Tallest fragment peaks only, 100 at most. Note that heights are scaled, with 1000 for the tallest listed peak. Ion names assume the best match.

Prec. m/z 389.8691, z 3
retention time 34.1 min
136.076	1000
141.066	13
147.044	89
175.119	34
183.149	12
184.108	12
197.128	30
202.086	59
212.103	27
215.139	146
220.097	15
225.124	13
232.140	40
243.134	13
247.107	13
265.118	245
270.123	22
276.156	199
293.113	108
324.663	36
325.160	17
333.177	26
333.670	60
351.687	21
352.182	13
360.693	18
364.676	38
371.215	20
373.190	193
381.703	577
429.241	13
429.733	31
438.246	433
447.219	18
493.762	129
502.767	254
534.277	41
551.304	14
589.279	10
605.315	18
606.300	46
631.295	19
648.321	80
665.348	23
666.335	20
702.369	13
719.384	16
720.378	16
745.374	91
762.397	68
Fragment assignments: [(175.119, "y1"), (232.140, "y2"), (551.304, "y4"), (276.156, "y4 2+"), (665.348, "y5"), (333.177, "y5 2+"), (762.397, "y6"), (381.703, "y6 2+"), (438.246, "y7 2+"), (502.767, "y8 2+"), (293.113, "b2"), (371.215, "y3-NH3"), (534.277, "y4-NH3"), (648.321, "y5-NH3"), (324.663, "y5-NH3 2+"), (745.374, "y6-NH3"), (373.190, "y6-NH3 2+"), (429.733, "y7-NH3 2+"), (493.762, "y8-H2O 2+"), (265.118, "a2"), (184.108, "internal-PN-CO"), (212.103, "internal-PN"), (215.139, "internal-EL-CO"), (225.124, "internal-EL-H2O"), (243.134, "internal-EL"), (136.076, "immonium Y")]
Sequence: YELPNYRGR - 0.99
PTMs: none; Calculated mass: 1166.5833 Da; Error: +1.9 ppm; Bonds covered: 7 of 8; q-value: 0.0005

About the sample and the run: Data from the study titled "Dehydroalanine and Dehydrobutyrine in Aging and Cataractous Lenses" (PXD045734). Source species: Homo sapiens. Proteolytic enzyme: trypsin. Instrument: Q Exactive; fragmentation: HCD.